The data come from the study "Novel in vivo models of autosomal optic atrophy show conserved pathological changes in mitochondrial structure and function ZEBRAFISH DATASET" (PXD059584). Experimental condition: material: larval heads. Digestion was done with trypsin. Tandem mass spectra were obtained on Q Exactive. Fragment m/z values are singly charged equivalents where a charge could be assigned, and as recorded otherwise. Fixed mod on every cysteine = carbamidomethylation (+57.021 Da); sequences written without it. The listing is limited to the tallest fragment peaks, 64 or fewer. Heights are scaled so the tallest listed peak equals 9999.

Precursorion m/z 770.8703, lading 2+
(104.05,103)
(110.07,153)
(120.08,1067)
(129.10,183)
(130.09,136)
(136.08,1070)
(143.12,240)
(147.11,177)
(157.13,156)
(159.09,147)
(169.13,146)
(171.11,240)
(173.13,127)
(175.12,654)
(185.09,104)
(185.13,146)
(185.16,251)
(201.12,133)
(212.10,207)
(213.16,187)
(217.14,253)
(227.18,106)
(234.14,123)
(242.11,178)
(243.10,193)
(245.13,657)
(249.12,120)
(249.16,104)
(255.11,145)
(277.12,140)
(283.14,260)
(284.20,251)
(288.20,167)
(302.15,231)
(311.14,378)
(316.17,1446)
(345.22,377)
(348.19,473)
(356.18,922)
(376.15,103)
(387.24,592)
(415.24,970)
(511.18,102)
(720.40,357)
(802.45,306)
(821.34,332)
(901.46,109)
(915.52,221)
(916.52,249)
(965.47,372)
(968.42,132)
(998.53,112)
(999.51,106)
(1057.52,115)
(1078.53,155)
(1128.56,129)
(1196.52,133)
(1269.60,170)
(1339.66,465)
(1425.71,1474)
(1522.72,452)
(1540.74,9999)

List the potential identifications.
DRGTFEDFVEGLR
Estimated confidence: 99%

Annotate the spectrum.
175.12 y1 | 288.20 y2 | 345.22 y3 | 720.40 y6 | 1269.60 y11 | 1425.71 y12 | 821.34 b7 | 968.42 b8 | 1196.52 b10 | 255.11 b2-NH3 | 1540.74 parent | 120.08 immonium F

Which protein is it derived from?
Atrial myosin light chain (myl13, Q7ZUB0), residues 117 to 129.